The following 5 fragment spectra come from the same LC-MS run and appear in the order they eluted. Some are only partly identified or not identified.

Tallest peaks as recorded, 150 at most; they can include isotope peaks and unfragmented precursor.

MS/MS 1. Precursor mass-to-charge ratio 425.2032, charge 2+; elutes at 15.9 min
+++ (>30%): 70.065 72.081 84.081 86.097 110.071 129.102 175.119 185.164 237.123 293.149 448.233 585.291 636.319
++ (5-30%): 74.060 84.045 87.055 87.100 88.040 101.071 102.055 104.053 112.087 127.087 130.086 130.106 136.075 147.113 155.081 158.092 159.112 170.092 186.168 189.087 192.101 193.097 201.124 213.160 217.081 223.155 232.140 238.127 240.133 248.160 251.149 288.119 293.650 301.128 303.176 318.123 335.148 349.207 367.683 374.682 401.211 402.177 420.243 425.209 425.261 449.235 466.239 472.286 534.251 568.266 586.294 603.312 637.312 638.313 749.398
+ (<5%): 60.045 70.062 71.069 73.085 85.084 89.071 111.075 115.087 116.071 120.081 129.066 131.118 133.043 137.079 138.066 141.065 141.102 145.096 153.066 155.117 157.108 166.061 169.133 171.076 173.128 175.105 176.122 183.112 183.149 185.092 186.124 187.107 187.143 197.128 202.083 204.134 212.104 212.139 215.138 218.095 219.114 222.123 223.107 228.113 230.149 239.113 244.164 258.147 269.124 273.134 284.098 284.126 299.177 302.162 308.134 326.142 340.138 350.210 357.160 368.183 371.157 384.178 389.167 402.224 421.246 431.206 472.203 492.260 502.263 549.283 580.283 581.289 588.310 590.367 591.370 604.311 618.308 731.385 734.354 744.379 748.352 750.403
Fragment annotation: 175.119 = y1 +R, 232.140 = y2 +G, 303.176 = y3 +A, 466.239 = y4 +Y, 580.283 = y5 +N, 637.312 = y6 +G, 734.354 = y7 +P, 367.683 = y7++, 212.104 = b3 +GGP, 269.124 = b4 +G, 157.108 = y1-H2O, 158.092 = y1-NH3, 448.233 = y4-H2O, 87.055 = a2, 70.065 = immonium P, 112.087 = immonium R-NH3, 136.075 = immonium Y, 71.069 = immonium P M+1, 137.079 = immonium Y M+1, 176.122 = y1 M+1, 368.183 = y7++ M+1, 449.235 = y4-H2O M+1, 581.289 = y5 M+1, 638.313 = y6 M+1
Likeliest peptide: GGPGNYAGR picked at isotope +1 (confidence 90%)
Monoisotopic mass: 847.3937 Da
Bonds covered: 7 of 8
Stretches of unproven order: none

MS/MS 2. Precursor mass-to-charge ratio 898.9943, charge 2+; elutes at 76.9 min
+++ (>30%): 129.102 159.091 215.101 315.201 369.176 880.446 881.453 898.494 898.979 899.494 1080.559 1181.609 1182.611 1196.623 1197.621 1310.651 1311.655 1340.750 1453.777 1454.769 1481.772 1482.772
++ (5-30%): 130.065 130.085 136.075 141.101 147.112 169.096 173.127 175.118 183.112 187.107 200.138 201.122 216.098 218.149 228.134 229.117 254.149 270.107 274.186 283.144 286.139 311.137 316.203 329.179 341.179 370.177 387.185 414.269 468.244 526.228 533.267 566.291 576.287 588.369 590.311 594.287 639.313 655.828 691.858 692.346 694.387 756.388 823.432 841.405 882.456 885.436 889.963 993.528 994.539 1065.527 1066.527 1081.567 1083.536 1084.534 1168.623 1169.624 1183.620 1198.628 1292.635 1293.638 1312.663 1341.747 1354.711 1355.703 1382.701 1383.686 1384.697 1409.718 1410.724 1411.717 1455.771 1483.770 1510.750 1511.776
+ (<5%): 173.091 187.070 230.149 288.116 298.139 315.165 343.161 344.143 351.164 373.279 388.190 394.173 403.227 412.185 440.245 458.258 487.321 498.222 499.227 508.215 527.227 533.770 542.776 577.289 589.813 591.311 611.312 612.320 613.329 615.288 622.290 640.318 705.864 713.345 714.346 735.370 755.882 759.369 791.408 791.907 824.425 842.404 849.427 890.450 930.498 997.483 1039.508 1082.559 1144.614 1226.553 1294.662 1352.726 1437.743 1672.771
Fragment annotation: 147.112 = y1 +K, 218.149 = y2 +A, 315.201 = y3 +P, 414.269 = y4 +V, 1454.769 = y13, 229.117 = b2 +EV, 885.436 = b8, 1083.536 = b10 +PT, 1196.623 = b11 +I, 1382.701 = b12 +W, 691.858 = b12++, 1481.772 = b13 +V, 129.102 = y1-H2O, 130.085 = y1-NH3, 200.138 = y2-H2O, 1437.743 = y13-NH3, 1065.527 = b10-H2O, 533.267 = b10-H2O++, 589.813 = b11-H2O++, 201.122 = a2, 1168.623 = a11, 1354.711 = a12, 1453.777 = a13, 889.963 = prec-NH3++, 343.161 = internal SGPT, 694.387 = internal PTIWVP, 159.091 = immonium W, 316.203 = y3 M+1, 533.770 = b10-H2O++ M+1, 590.311 = b11-H2O++ M+1, 1066.527 = b10-H2O M+1, 1084.534 = b10 M+1, 1169.624 = a11 M+1, 1197.621 = b11 M+1, 1198.628 = b11 M+2, 1355.703 = a12 M+1, 1455.771 = y13 M+1, 1482.772 = b13 M+1, 1483.770 = b13 M+2
Likeliest peptide: EVIRDQSGPTIWVPAK picked at isotope +1 (confidence 98%)
Monoisotopic mass: 1794.9628 Da
Bonds covered: 9 of 15
Stretches of unproven order: E1-V2, R4-G8, P9-T10

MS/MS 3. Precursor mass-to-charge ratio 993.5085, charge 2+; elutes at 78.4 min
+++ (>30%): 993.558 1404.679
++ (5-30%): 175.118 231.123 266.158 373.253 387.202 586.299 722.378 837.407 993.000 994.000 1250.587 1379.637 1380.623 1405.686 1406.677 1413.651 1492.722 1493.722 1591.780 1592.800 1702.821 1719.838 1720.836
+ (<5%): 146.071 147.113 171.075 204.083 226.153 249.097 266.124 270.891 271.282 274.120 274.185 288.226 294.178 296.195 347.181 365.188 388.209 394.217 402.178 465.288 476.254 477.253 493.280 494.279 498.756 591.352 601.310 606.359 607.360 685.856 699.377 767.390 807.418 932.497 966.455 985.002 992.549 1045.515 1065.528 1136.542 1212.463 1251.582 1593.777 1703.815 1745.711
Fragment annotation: 175.118 = y1 +R, 274.185 = y2 +V, 373.253 = y3 +V, 722.378 = y6 +YAD, 837.407 = y7 +D, 966.455 = y8 +E, 1065.528 = y9 +V, 1136.542 = y10 +A, 1250.587 = y11 +N, 1379.637 = y12 +E, 1492.722 = y13 +L, 1591.780 = y14 +V, 1719.838 = y15 +Q, 266.158 = b2 +KH, 394.217 = b3 +Q, 493.280 = b4 +V, 606.359 = b5 +L, 1702.821 = y15-NH3, 476.254 = b4-NH3, 465.288 = a4, 993.000 = prec++, 365.188 = internal HQV, 607.360 = b5 M+1, 1251.582 = y11 M+1, 1493.722 = y13 M+1, 1703.815 = y15-NH3 M+1, 1720.836 = y15 M+1
Likeliest peptide: KHQVLENAVEDYADVVR picked at isotope +1 (confidence 99%)
Monoisotopic mass: 1984.0014 Da
Bonds covered: 13 of 16
Stretches of unproven order: K1-H2, Y12-D14

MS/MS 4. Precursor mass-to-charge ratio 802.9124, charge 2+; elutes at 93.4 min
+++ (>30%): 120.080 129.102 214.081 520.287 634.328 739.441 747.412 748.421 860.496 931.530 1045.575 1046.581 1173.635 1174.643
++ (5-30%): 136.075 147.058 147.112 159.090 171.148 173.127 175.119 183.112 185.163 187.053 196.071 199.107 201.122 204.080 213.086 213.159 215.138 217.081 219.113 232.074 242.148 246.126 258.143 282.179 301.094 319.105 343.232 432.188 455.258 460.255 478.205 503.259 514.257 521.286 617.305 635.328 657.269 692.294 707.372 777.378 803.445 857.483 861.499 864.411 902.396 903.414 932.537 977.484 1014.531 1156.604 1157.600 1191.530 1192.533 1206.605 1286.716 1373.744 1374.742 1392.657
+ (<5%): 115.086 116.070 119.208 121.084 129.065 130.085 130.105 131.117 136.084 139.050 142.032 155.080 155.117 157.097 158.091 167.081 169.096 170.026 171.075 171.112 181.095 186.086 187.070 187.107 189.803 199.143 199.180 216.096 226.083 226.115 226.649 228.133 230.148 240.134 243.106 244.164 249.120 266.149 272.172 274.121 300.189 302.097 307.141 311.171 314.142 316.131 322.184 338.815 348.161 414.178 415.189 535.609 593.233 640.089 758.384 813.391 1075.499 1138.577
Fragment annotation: 175.119 = y1 +R, 322.184 = y2 +F, 520.287 = y4 +PT, 634.328 = y5 +N, 747.412 = y6 +L, 860.496 = y7 +I, 931.530 = y8 +A, 1045.575 = y9 +N, 1173.635 = y10 +Q, 1286.716 = y11 +L, 1373.744 = y12 +S, 232.074 = b2 +GC(+71.04), 319.105 = b3 +S, 432.188 = b4 +L, 158.091 = y1-NH3, 503.259 = y4-NH3, 617.305 = y5-NH3, 1156.604 = y10-NH3, 301.094 = b3-H2O, 414.178 = b4-H2O, 657.269 = b6-NH3, 204.080 = a2, 171.112 = internal PT-CO, 173.127 = internal SL-CO, 181.095 = internal PT-H2O, 183.112 = internal SL-H2O, 186.086 = internal NA, 199.107 = internal PT, 201.122 = internal SL, 228.133 = internal LN, 242.148 = internal LQ, 243.106 = internal QN, 249.120 = internal TF, 314.142 = internal QNA, 120.080 = immonium F, 121.084 = immonium F M+1, 302.097 = b3-H2O M+1, 521.286 = y4 M+1, 635.328 = y5 M+1, 748.421 = y6 M+1, 861.499 = y7 M+1, 932.537 = y8 M+1, 1046.581 = y9 M+1, 1157.600 = y10-NH3 M+1, 1174.643 = y10 M+1, 1374.742 = y12 M+1
Likeliest peptide: GC(+71.04)SLQNAILNPTFR (confidence 75%)

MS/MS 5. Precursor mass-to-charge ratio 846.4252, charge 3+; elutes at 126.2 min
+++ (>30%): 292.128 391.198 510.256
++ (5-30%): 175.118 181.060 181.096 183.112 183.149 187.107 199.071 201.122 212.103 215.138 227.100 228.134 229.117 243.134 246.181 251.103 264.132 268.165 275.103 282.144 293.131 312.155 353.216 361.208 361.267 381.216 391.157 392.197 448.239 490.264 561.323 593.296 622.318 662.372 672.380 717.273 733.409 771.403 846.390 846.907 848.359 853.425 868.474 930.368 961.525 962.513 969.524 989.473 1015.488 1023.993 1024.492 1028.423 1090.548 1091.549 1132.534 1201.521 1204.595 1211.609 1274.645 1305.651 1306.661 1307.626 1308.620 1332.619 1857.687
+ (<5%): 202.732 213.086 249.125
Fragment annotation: 246.181 = y2 +VK, 361.208 = y3 +D, 448.239 = y4 +S, 561.323 = y5 +L, 662.372 = y6 +T, 733.409 = y7 +A, 961.525 = y9 +DL, 1090.548 = y10 +E, 1204.595 = y11 +N, 1305.651 = y12 +T, 1023.993 = y19++, 292.128 = b2 +YQ, 391.198 = b3 +V, 490.264 = b4 +V, 771.403 = b7 +PPS, 1015.488 = y19-NH3++, 275.103 = b2-NH3, 264.132 = a2, 183.112 = internal LS-H2O, 187.107 = internal SV, 201.122 = internal LS, 215.138 = internal TL, 228.134 = internal QV, 229.117 = internal VE, 282.144 = internal PPS, 510.256 = internal PPSVE, 293.131 = b2 M+1, 1024.492 = y19++ M+1, 1091.549 = y10 M+1, 1306.661 = y12 M+1
Likeliest peptide: YQVVPPSVETMTNEDLATLSDVK picked at isotope +1 (confidence 99%)
Monoisotopic mass: 2535.2414 Da
Bonds covered: 14 of 22
Stretches of unproven order: Y1-Q2, P5-S7, V8-M11, D15-L16, V22-K23

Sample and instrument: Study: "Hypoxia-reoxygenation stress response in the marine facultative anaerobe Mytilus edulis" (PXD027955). Sample: Mytilus edulis. Digest: trypsin. Which instrument? Q Exactive.